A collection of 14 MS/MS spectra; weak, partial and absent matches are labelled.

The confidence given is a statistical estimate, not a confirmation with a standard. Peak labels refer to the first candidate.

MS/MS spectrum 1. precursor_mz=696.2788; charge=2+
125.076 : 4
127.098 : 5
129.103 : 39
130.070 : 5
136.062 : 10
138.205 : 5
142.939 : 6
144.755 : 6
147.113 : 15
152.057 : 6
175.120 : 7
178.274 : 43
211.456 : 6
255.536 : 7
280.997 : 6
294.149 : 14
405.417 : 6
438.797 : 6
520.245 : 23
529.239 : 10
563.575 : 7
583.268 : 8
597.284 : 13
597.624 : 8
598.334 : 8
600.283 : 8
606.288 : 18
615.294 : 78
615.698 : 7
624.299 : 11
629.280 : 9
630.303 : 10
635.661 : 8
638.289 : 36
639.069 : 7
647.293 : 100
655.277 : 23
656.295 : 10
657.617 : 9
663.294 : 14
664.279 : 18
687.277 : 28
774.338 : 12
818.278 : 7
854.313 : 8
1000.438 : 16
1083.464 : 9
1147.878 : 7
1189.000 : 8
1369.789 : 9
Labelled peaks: nothing assigned
Candidate sequences: no confident match

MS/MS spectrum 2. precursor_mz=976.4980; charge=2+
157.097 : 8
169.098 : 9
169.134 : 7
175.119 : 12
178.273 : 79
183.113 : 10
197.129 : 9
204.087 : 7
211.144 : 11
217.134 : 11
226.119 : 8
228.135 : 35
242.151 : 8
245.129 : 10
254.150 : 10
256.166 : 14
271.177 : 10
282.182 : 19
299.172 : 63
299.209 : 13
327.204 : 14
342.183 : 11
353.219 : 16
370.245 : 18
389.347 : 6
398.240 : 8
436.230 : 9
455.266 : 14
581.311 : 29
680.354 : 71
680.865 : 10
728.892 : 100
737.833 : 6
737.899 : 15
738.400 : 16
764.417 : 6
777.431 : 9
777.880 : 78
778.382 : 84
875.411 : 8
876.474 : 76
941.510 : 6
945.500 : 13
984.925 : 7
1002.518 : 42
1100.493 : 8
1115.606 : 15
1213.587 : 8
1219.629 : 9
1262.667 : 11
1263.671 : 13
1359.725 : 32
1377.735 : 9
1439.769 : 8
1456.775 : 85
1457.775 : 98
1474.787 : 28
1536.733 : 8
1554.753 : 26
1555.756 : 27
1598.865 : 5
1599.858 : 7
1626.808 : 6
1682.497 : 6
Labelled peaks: 157.097: b2 | 169.098: AP internal | 169.134: PV-CO internal | 175.119: y1 | 197.129: PV internal | 217.134: PF-CO internal | 228.135: GVA internal | 242.151: VAA internal | 245.129: PF internal | 256.166: b3 | 299.172: GVAA internal | 299.209: a4 | 327.204: b4 | 342.183: PPF internal | 370.245: a5 | 398.240: b5 | 436.230: y4 | 455.266: PPFL internal | 680.354: y6 | 728.892: y14-H3PO4^2 | 764.417: y15-H3PO4^2 | 777.880: y14^2 | 778.382: y14^2 isotope | 876.474: y8 | 945.500: y9-H3PO4 | 1002.518: y10-H3PO4 | 1100.493: y10 | 1115.606: y11-H3PO4 | 1213.587: y11 | 1262.667: y12-H3PO4 | 1263.671: y12-H3PO4 isotope | 1359.725: y13-H3PO4 | 1456.775: y14-H3PO4 | 1457.775: y14-H3PO4 isotope | 1536.733: y14-H2O | 1554.753: y14 | 1555.756: y14 isotope
Candidate sequences:
1. VGVAAPPFLGS[Phospho]PVPFGGFR: confident
Mass error: +2.9 ppm

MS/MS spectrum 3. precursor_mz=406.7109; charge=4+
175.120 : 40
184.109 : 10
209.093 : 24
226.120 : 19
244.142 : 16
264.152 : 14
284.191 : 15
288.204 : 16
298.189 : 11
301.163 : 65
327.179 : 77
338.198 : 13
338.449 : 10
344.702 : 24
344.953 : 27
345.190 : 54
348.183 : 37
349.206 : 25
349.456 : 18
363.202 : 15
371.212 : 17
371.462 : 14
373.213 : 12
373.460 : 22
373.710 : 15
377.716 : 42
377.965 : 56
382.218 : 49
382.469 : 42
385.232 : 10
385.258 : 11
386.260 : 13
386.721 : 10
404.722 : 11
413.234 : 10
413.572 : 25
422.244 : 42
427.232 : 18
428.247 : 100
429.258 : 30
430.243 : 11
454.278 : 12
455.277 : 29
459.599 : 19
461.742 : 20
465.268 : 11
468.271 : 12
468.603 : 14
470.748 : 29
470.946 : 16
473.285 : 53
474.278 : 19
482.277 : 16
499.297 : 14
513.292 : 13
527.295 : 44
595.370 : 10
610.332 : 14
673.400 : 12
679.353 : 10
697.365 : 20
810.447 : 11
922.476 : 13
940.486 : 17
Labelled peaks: 175.120: y1 | 226.120: b2-H2O | 244.142: y2-H3PO4 | 363.202: b6^2 | 382.218: p-H3PO4^4 | 382.469: p-H3PO4^4 isotope | 427.232: b7^2 | 428.247: b11^3 | 461.742: b8-H2O^2 | 470.748: b8^2 | 473.285: y4-H3PO4 | 482.277: ERPV internal | 499.297: y9-H3PO4^2 | 527.295: b9^2 | 673.400: y6-H3PO4 | 922.476: b8-H2O | 940.486: b8
Candidate sequences:
1. DKERPVQSLKTS[Phospho]R: probable
2. DKERPVQSLKT[Phospho]SR: unlikely
Mass error: +0.2 ppm

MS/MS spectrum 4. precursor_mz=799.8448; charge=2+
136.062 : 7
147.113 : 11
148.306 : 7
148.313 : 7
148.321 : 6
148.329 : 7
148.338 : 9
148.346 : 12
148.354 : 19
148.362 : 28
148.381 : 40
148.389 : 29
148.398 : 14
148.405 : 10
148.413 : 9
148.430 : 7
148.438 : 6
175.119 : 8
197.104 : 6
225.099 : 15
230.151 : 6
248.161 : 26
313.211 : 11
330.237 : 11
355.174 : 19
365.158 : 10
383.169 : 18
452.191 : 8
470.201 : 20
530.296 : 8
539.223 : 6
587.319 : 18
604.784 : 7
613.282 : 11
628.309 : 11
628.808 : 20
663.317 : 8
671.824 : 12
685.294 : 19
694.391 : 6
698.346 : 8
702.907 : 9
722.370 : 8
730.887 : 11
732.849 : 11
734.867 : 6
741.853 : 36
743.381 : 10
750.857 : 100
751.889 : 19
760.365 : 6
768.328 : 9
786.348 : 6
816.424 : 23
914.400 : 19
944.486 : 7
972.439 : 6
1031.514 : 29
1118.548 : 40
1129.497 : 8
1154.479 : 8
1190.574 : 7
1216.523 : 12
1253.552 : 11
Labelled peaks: 147.113: y1 | 197.104: SH-CO internal | 225.099: SH internal | 230.151: y2-H2O | 248.161: y2 | 355.174: a4 | 365.158: b4-H2O | 383.169: b4 | 452.191: b5-H2O | 470.201: b5 | 530.296: y6-H3PO4 | 539.223: b6-H2O | 587.319: y7-H3PO4 | 628.309: y13-H3PO4^2 | 671.824: y14-H3PO4^2 | 685.294: b7 | 750.857: p-H3PO4^2 | 768.328: b8-H2O | 786.348: b8 | 816.424: y9-H3PO4 | 914.400: b9 | 944.486: y10-H3PO4 | 1031.514: y11-H3PO4 | 1118.548: y12-H3PO4 | 1129.497: y11 | 1154.479: b13-H3PO4 | 1216.523: y12 | 1253.552: b14-H3PO4
Candidate sequences:
1. ASSHSSQTQGGGS[Phospho]VTK: probable
2. ASSHSSQTQGGGSVT[Phospho]K: unlikely
Mass error: +1.1 ppm

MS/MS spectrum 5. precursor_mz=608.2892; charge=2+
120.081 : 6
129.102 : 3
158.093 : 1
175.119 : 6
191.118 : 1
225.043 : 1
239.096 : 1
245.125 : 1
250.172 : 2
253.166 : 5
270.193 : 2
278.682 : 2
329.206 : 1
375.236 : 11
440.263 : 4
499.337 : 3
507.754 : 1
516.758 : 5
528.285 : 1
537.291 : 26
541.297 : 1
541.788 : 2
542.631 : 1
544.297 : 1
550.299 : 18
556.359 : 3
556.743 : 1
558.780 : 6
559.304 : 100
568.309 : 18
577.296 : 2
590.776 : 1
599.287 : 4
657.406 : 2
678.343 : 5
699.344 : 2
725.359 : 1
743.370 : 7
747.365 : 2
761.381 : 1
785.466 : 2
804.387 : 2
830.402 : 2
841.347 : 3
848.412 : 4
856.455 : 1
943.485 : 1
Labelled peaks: 158.093: y1-NH3 | 175.119: y1 | 245.125: y2-NH3 | 253.166: b2-NH3 | 270.193: b2 | 375.236: y3 | 440.263: b4-H3PO4 | 559.304: p-H3PO4^2 | 577.296: y5 | 599.287: p-H2O^2 | 678.343: y6 | 743.370: b7-H3PO4 | 747.365: y7-H3PO4 | 841.347: b7 | 848.412: y8-H3PO4 | 856.455: b8-H3PO4 | 943.485: b9-H3PO4
Candidate sequences:
1. LRTS[Phospho]TSDLSR: probable
2. LRT[Phospho]STSDLSR: unlikely
Mass error: -1.5 ppm

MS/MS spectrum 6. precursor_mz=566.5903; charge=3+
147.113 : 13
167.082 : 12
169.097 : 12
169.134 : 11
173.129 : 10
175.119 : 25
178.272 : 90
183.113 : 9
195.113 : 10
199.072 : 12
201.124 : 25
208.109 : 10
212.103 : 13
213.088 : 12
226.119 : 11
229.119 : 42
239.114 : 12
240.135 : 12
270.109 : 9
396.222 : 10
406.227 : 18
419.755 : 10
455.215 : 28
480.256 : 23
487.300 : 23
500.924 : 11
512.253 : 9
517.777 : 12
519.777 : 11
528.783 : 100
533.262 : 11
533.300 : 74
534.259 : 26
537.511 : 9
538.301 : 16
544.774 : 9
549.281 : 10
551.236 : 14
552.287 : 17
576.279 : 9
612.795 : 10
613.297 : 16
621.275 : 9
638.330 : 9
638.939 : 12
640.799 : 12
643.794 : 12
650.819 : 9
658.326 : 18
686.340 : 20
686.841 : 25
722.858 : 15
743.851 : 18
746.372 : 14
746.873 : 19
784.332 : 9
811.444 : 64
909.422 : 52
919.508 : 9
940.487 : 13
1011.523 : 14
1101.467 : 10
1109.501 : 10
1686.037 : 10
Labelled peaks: 175.119: y1 | 201.124: a2 | 229.119: b2 | 406.227: y8-H3PO4^2 | 455.215: y8^2 | 487.300: y4 | 650.819: y13-H3PO4^2 | 686.340: y14-H3PO4^2 | 686.841: y14-H3PO4^2 isotope | 743.851: y15-H3PO4^2 | 784.332: y15-NH3^2 | 811.444: y8-H3PO4 | 909.422: y8 | 940.487: y9-H3PO4 | 1011.523: y10-H3PO4 | 1109.501: y10
Candidate sequences:
1. IDAGTMAEPSAS[Phospho]PSKR: probable
2. IDAGTMAEPS[Phospho]ASPSKR: unlikely
Mass error: -0.0 ppm

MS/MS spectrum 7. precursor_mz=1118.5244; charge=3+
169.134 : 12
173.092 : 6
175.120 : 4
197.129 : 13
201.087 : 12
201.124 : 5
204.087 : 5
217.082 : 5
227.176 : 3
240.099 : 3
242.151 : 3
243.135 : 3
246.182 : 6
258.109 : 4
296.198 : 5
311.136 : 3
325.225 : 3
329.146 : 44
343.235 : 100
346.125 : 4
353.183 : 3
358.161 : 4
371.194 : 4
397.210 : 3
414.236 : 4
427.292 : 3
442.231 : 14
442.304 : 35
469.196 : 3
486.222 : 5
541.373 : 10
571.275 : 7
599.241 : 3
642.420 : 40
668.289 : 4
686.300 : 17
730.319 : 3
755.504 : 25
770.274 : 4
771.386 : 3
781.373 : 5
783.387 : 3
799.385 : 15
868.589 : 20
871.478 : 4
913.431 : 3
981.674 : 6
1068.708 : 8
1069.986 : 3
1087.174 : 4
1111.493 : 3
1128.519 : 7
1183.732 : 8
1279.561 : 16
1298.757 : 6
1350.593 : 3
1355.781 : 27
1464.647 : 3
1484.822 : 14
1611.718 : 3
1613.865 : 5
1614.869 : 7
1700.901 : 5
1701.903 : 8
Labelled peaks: 169.134: VP-CO internal | 173.092: a2 | 197.129: VP internal | 201.087: b2 | 201.124: SL internal | 217.082: SE internal | 227.176: LL internal | 240.099: EQ-H2O internal | 242.151: QI internal | 243.135: IE internal | 246.182: y2 | 258.109: EQ internal | 296.198: VVP internal | 311.136: b3-H2O | 325.225: y3-H2O | 329.146: b3 | 343.235: y3 | 346.125: SEE internal | 353.183: EQI-H2O internal | 358.161: IED internal | 371.194: EQI internal | 414.236: a4 | 427.292: SLLI internal | 442.231: b4 | 442.304: y4 | 486.222: QIED internal | 541.373: y5 | 571.275: b5 | 642.420: y6 | 668.289: b6-H2O | 686.300: b6 | 755.504: y7 | 771.386: a7 | 781.373: b7-H2O | 799.385: b7 | 868.589: y8 | 913.431: b8 | 981.674: y9 | 1068.708: y10 | 1111.493: b10-NH3 | 1128.519: b10 | 1183.732: y11 | 1298.757: y12 | 1355.781: y13 | 1484.822: y14 | 1613.865: y15 | 1614.869: y15 isotope | 1700.901: y16 | 1701.903: y16 isotope
Candidate sequences:
1. AEQIEDINNTGTES[Phospho]ASEEGDDSLLITVVPVK: possible
2. AEQIEDINNTGT[Phospho]ESASEEGDDSLLITVVPVK: unlikely

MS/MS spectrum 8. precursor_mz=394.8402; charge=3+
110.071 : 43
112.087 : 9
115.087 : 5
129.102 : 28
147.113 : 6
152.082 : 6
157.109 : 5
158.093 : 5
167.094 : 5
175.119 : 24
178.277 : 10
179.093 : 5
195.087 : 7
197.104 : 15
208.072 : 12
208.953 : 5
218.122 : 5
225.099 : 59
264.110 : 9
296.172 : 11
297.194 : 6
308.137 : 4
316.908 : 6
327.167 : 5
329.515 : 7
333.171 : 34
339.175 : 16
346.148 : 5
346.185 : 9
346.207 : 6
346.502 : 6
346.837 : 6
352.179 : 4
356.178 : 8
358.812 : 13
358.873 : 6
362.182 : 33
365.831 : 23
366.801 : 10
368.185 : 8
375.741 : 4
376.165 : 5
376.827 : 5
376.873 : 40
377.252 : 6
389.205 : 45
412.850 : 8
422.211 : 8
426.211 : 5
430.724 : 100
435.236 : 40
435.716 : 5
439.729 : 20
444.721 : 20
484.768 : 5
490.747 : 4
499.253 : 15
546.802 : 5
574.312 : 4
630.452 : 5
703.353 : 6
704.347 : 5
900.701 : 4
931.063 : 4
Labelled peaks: 110.071: H immonium | 112.087: R-NH3 immonium | 157.109: y1-H2O | 158.093: y1-NH3 | 175.119: y1 | 197.104: a2 | 218.122: y3^2 | 225.099: b2 | 296.172: y4^2 | 308.137: b3-H3PO4 | 352.179: y5-NH3^2 | 362.182: p-H3PO4^3 | 365.831: y8^3 | 389.205: y6^2 | 430.724: y7-H3PO4^2 | 435.236: y3 | 499.253: y8-H3PO4^2 | 574.312: y4-NH3 | 703.353: y5-NH3 | 704.347: y5-NH3 isotope
Candidate sequences:
1. SHT[Phospho]GERPYR: confident
Mass error: +0.7 ppm

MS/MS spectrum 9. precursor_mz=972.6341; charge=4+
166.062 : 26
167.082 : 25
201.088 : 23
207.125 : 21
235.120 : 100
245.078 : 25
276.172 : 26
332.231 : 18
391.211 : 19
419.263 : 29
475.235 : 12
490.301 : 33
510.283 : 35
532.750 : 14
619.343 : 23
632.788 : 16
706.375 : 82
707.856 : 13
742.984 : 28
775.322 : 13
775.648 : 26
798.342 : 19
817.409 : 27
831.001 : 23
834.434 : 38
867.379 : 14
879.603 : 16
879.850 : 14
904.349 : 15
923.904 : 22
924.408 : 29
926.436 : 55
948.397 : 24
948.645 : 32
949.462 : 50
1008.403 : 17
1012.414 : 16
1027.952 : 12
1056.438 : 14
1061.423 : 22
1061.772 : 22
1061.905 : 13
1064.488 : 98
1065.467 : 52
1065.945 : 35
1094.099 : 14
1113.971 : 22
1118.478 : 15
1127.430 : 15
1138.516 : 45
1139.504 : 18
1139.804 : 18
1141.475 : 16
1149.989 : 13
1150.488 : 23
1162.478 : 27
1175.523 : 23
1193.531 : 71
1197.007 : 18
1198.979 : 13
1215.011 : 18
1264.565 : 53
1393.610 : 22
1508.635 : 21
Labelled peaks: 201.088: EA internal | 207.125: PH-CO internal | 235.120: PH internal | 245.078: ED internal | 276.172: b2 | 332.231: y3 | 419.263: y4 | 475.235: y9^2 | 490.301: y5 | 510.283: b4 | 532.750: y10^2 | 619.343: y6 | 632.788: y12^2 | 706.375: y7 | 707.856: b12^2 | 817.409: y8-NH3 | 834.434: y8 | 948.397: y17^2 | 949.462: y9 | 1012.414: b17-H3PO4^2 | 1061.905: y19-NH3^2 | 1064.488: y10 | 1141.475: b19-H3PO4^2 | 1175.523: y11-H2O | 1193.531: y11 | 1198.979: b20-H3PO4^2 | 1264.565: y12 | 1393.610: y13 | 1508.635: y14
Candidate sequences:
1. FKPHPSNM[Oxidation]MSKLS[Phospho]S[Phospho]EDEEEDEAEDDQSEASGKK: unlikely
2. FKPHPSNM[Oxidation]MS[Phospho]KLS[Phospho]SEDEEEDEAEDDQSEASGKK: unlikely
3. FKPHPS[Phospho]NMM[Oxidation]S[Phospho]KLSSEDEEEDEAEDDQSEASGKK: unlikely
4. FKPHPS[Phospho]NM[Oxidation]MS[Phospho]KLSSEDEEEDEAEDDQSEASGKK: unlikely

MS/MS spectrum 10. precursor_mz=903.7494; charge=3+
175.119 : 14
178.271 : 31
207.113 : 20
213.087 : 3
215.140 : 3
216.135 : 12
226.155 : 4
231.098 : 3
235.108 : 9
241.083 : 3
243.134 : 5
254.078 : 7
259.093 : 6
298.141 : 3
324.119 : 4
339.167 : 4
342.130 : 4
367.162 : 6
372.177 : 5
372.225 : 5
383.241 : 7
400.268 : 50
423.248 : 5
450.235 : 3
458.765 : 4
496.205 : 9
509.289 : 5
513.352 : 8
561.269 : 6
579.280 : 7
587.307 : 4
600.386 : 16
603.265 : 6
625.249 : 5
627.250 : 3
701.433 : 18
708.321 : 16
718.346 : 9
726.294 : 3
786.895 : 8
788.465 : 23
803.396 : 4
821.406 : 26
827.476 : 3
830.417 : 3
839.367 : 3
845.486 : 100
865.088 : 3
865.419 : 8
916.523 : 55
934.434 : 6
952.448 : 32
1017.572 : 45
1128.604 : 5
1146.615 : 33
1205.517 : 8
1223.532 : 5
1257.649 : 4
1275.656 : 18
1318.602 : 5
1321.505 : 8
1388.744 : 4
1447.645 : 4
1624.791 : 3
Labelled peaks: 175.119: y1 | 207.113: a2 | 213.087: ET-H2O internal | 215.140: EL-CO internal | 216.135: SK internal | 226.155: PK internal | 231.098: ET internal | 235.108: b2 | 241.083: EE-H2O internal | 243.134: EL internal | 259.093: EE internal | 372.177: EEL internal | 383.241: y3-NH3 | 400.268: y3 | 423.248: y8^2 | 450.235: b4 | 458.765: y9^2 | 509.289: y10^2 | 513.352: y4 | 561.269: b5-H2O | 579.280: b5 | 600.386: y5 | 701.433: y6 | 708.321: b6 | 786.895: y15-H3PO4^2 | 788.465: y7 | 803.396: b7-H2O | 821.406: b7 | 827.476: y8-H2O | 830.417: y16-H3PO4^2 | 845.486: y8 | 916.523: y9 | 934.434: b8-H2O | 952.448: b8 | 1017.572: y10 | 1128.604: y11-H2O | 1146.615: y11 | 1223.532: b11-H3PO4 | 1257.649: y12-H2O | 1275.656: y12 | 1321.505: b11 | 1388.744: y13
Candidate sequences:
1. SFSKEELMSS[Phospho]DLEETAGSTSIPKR: probable
2. SFSKEELMS[Phospho]SDLEETAGSTSIPKR: unlikely
Mass error: +0.4 ppm

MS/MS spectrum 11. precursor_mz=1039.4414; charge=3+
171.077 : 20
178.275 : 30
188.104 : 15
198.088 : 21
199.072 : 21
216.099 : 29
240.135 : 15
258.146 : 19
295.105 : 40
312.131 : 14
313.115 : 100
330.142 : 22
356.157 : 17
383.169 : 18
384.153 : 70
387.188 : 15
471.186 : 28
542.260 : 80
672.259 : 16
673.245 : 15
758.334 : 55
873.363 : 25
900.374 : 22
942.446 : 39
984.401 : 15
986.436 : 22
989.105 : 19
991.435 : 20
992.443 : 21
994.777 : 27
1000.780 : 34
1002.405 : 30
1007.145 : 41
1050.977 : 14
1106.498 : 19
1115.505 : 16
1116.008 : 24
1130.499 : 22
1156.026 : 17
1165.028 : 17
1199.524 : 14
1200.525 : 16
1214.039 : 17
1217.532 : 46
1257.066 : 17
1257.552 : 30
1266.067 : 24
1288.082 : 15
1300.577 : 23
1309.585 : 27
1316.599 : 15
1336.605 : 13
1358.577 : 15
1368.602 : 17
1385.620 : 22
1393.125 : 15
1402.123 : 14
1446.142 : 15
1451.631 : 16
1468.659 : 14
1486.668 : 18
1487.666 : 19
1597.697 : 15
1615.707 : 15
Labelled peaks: 188.104: a2 | 198.088: b2-H2O | 199.072: b2-NH3 | 216.099: b2 | 258.146: y2-H2O | 312.131: b3-H2O | 313.115: b3-NH3 | 330.142: b3 | 383.169: b4-H2O | 384.153: b4-NH3 | 387.188: y3-H2O | 471.186: b5-NH3 | 542.260: y4 | 672.259: b7-H2O | 673.245: b7-NH3 | 758.334: y6 | 873.363: y7 | 900.374: b9-H2O | 984.401: y8-H2O | 1002.405: y8 | 1050.977: y18-H3PO4^2 | 1115.505: y19-H3PO4^2 | 1116.008: y19-H3PO4^2 isotope | 1130.499: y9 | 1199.524: y10-H2O | 1200.525: y10-H2O isotope | 1214.039: y20^2 | 1217.532: y10 | 1266.067: y22-H3PO4^2 | 1309.585: y23-H3PO4^2 | 1316.599: y11 | 1358.577: y23^2 | 1385.620: b13-H2O | 1402.123: y25-H3PO4^2 | 1486.668: y13-H3PO4 | 1487.666: y13-H3PO4 isotope | 1615.707: b15-H2O
Candidate sequences:
1. QSNASSDVEVEEKETS[Phospho]VSKEDTDHEEK: probable
2. QSNASSDVEVEEKET[Phospho]SVSKEDTDHEEK: unlikely
Mass error: +1.1 ppm

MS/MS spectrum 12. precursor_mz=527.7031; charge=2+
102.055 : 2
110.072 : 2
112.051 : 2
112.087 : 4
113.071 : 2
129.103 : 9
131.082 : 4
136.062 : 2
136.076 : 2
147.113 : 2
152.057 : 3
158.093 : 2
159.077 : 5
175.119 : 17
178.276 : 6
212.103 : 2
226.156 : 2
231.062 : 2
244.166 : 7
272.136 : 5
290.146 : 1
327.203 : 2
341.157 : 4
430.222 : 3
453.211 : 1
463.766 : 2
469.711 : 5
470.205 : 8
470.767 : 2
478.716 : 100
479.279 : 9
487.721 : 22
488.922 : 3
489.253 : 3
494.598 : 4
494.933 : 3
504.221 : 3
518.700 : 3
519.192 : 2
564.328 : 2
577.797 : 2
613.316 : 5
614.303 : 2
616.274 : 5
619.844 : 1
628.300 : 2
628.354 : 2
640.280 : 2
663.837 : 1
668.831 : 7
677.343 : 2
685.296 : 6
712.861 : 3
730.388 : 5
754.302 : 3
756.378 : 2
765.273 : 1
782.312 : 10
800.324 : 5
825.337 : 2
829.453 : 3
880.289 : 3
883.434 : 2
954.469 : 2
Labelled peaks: 112.087: R-NH3 immonium | 136.076: Y immonium | 158.093: y1-NH3 | 175.119: y1 | 272.136: b2 | 290.146: y2 | 341.157: b3-H3PO4 | 453.211: y3 | 478.716: p-H3PO4^2 | 504.221: b4-H3PO4 | 518.700: p-H2O^2 | 519.192: p-NH3^2 | 616.274: y4 | 685.296: y5-H3PO4 | 782.312: b6-H3PO4 | 800.324: y6-H3PO4 | 880.289: b6
Candidate sequences:
1. RDS[Phospho]YYDR: confident
Mass error: -0.0 ppm

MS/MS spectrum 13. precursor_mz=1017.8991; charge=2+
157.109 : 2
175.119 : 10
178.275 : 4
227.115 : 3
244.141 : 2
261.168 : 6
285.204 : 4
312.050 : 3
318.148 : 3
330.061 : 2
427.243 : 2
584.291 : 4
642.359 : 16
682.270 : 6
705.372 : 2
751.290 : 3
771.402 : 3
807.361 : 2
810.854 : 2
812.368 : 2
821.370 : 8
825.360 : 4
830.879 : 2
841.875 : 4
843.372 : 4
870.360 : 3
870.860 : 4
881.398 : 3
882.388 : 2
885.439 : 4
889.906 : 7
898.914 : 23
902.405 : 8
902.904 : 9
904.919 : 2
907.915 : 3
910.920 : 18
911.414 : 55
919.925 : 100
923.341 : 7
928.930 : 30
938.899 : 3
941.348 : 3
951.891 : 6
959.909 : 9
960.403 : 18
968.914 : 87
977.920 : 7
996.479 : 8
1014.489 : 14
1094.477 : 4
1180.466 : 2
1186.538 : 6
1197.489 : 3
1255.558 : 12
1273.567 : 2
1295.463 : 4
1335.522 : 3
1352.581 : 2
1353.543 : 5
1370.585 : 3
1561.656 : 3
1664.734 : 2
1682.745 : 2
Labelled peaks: 157.109: y1-H2O | 175.119: y1 | 227.115: b2-NH3 | 244.141: b2 | 584.291: b5-H3PO4 | 642.359: y5 | 682.270: b5 | 751.290: b6-H3PO4 | 771.402: y6 | 885.439: y7 | 923.341: b8-H3PO4 | 968.914: p-H3PO4^2 | 996.479: y8-H2O | 1014.489: y8 | 1186.538: y10 | 1255.558: y11-H3PO4 | 1295.463: b11-H3PO4 | 1335.522: y11-H2O | 1353.543: y11 | 1370.585: y12-H3PO4
Candidate sequences:
1. SRS[Phospho]RDS[Phospho]GDENEPIQER: probable
2. S[Phospho]RSRDS[Phospho]GDENEPIQER: unlikely
Mass error: -0.2 ppm

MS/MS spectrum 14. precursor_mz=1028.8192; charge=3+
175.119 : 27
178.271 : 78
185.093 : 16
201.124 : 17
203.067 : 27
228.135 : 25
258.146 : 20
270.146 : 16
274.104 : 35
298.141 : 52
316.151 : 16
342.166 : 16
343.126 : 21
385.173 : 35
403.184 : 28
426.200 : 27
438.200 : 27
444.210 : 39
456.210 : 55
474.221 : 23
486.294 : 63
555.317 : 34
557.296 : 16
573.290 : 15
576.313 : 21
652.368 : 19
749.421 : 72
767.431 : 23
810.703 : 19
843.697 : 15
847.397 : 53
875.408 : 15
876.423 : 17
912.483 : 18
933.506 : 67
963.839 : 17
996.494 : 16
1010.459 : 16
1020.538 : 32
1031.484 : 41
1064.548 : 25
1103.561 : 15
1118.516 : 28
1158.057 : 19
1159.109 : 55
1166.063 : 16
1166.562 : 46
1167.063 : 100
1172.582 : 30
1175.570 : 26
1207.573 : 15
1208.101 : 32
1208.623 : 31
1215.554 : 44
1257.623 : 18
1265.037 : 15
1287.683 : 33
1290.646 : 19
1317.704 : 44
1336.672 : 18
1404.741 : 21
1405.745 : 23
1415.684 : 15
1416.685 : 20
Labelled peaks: 185.093: PS internal | 201.124: SI internal | 203.067: b2 | 258.146: y2-H2O | 298.141: b3-H2O | 316.151: b3 | 385.173: b4-H2O | 403.184: b4 | 456.210: b5-H2O | 474.221: b5 | 486.294: y4 | 555.317: y5-H3PO4 | 573.290: b6 | 652.368: y6-H3PO4 | 749.421: y7-H3PO4 | 847.397: y7 | 875.408: b17-NH3^2 | 933.506: y9-H3PO4 | 1020.538: y10-H3PO4 | 1031.484: y9 | 1103.561: b11 | 1118.516: y10 | 1172.582: b12-H3PO4 | 1207.573: b24-H2O^2 | 1317.704: y13-H3PO4 | 1404.741: y14-H3PO4 | 1405.745: y14-H3PO4 isotope | 1415.684: y13 | 1416.685: y13 isotope
Candidate sequences:
1. DSISAVSSEKVS[Phospho]PSKSPSLSPSPPS[Phospho]PLEK: possible
2. DSISAVSSEKVSPSKS[Phospho]PSLSPSPPS[Phospho]PLEK: unlikely
3. DSISAVSSEKVSPS[Phospho]KSPSLSPSPPS[Phospho]PLEK: unlikely

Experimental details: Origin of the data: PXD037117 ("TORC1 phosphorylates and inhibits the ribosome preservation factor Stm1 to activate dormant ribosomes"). The study's record names Saccharomyces cerevisiae and Homo sapiens. Which instrument? Orbitrap Fusion Lumos.